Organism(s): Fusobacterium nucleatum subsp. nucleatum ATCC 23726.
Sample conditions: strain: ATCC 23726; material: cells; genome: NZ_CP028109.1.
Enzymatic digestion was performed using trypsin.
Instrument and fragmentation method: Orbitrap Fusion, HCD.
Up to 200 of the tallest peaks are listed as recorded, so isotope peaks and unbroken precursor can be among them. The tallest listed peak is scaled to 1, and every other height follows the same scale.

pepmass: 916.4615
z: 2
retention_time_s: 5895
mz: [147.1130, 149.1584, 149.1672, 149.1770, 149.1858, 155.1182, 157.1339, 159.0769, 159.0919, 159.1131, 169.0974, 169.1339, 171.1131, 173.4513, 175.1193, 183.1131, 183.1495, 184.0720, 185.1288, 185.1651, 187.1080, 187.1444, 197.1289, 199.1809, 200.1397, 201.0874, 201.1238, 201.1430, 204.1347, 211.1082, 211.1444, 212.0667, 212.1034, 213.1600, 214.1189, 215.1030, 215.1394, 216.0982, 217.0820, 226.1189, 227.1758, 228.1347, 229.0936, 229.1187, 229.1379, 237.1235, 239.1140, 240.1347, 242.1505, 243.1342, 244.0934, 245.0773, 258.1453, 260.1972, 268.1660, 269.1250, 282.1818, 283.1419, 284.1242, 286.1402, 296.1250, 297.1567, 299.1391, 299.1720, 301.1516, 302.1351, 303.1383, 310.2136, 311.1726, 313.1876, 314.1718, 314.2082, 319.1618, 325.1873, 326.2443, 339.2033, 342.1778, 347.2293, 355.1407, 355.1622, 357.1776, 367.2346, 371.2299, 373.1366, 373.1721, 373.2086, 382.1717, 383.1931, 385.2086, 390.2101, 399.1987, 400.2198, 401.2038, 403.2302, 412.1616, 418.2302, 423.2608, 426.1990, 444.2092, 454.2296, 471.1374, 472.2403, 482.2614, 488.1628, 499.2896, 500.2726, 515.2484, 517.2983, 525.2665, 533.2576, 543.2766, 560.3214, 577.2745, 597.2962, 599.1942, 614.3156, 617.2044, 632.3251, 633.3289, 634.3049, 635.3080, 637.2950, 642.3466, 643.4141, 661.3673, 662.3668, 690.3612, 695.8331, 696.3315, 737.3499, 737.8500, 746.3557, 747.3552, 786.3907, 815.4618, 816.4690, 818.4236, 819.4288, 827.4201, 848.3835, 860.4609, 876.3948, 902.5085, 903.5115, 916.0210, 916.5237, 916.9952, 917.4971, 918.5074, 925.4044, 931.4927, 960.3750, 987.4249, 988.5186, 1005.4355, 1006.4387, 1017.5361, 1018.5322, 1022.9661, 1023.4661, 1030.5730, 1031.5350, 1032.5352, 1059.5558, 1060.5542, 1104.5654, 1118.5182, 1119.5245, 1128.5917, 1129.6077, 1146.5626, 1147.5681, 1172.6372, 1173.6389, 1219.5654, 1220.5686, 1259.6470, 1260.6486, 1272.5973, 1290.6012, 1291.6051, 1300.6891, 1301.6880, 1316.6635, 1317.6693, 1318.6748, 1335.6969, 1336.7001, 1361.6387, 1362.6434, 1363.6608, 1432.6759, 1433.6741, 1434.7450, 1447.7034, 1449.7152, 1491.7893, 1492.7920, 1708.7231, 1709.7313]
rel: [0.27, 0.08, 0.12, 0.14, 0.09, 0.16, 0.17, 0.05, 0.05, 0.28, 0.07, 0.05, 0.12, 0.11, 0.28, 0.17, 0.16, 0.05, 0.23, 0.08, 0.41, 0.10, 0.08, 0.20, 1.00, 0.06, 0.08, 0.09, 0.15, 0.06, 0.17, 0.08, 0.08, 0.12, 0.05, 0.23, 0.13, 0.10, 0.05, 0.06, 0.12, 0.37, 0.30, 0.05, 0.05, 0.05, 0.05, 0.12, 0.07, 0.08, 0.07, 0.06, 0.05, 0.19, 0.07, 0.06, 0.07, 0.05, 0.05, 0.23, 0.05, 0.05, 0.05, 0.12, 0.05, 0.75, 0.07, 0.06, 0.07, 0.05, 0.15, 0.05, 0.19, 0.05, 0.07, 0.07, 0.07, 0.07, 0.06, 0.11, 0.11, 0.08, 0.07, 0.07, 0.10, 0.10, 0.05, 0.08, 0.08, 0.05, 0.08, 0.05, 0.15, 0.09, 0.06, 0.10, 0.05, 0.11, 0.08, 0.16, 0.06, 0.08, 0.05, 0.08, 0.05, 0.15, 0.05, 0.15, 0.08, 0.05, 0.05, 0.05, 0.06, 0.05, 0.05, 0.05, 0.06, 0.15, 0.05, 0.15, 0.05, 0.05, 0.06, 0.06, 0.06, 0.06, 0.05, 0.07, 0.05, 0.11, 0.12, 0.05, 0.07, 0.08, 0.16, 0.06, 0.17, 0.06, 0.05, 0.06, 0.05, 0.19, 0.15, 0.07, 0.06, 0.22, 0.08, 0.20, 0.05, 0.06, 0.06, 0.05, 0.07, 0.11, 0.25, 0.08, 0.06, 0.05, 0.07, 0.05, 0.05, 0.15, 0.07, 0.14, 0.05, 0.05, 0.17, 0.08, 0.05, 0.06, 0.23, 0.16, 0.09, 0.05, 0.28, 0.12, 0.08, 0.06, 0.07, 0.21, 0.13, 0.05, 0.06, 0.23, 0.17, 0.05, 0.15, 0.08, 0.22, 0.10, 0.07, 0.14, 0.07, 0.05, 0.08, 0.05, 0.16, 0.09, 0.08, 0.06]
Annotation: 175.1193 is y1 | 1316.6635 is y12 | 185.1288 is b2 | 1146.5626 is y10 | 157.1339 is a2 | 1317.6693 is y12 iso1 | 1147.5681 is y10 iso1 | 815.4618 is y7 | 1031.5350 is y9 | 314.1718 is b3 | 385.2086 is b4 | 1447.7034 is y13 | 1259.6470 is y11 | 1032.5352 is y9 iso1 | 816.4690 is y7 iso1 | 643.4141 is y5 | 1260.6486 is y11 iso1 | 1318.6748 is y12 iso2
Candidate: ALEAMGIDTDGDEIIIR [probable]
Modifications: none
Formula: C77H130N20O29S
Theoretical neutral mass: 1830.9033 Da
Backbone bonds with an ion: 10 of 16
Protein's organism: Fusobacterium nucleatum
Residues whose order the peaks leave open: A1-L2, T9-D10, G11-D12, E13-I16
Probably co-isolated: SVDVAAATLEEDDQELK/2 at m/z 916.94, with 147.1130 is y1 | 187.1080 is b2 | 260.1972 is y2 | 302.1351 is b3 | 401.2038 is b4 | 472.2403 is b5 | 517.2983 is y4 | 543.2766 is b6 | 614.3156 is b7 | 632.3251 is y5 | 747.3552 is y6 | 876.3948 is y7 | 1005.4355 is y8 | 1118.5182 is y9 | 1219.5654 is y10 | 1290.6012 is y11 | 1361.6387 is y12 | 1432.6759 is y13